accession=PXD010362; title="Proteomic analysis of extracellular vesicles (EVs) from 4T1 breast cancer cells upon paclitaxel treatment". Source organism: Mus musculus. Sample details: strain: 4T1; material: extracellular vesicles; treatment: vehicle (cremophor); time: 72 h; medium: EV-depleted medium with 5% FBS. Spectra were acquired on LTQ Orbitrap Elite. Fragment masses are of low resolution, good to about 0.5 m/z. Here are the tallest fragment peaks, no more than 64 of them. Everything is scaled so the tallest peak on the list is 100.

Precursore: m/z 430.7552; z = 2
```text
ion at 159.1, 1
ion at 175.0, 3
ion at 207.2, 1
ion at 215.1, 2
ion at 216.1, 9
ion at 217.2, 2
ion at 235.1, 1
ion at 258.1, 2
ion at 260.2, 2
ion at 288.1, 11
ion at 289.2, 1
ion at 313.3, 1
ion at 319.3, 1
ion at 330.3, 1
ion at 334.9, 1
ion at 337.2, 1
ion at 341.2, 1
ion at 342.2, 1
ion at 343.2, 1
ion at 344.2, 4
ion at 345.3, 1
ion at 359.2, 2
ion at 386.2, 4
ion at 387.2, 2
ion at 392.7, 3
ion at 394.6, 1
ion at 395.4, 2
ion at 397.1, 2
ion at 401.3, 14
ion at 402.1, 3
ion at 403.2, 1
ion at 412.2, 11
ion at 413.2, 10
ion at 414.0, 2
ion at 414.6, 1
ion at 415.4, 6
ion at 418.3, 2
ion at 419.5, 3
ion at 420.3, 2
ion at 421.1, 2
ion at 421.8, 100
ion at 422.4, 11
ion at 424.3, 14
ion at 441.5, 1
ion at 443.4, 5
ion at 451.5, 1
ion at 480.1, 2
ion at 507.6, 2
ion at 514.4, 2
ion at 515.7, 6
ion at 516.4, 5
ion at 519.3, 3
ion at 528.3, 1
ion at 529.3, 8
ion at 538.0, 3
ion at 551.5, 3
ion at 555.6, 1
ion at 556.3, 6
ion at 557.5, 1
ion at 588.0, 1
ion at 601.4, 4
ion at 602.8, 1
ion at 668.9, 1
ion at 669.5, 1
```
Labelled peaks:
175.0,y1 +R
288.1,y2 +L
401.3,y3 +L
601.4,y5 +SL
260.2,b2 +QM
556.3,b5-NH3
421.8,p-H2O(2+)
402.1,y3 isotope
557.5,b5-NH3 isotope
ID: QMSLLLR (75%)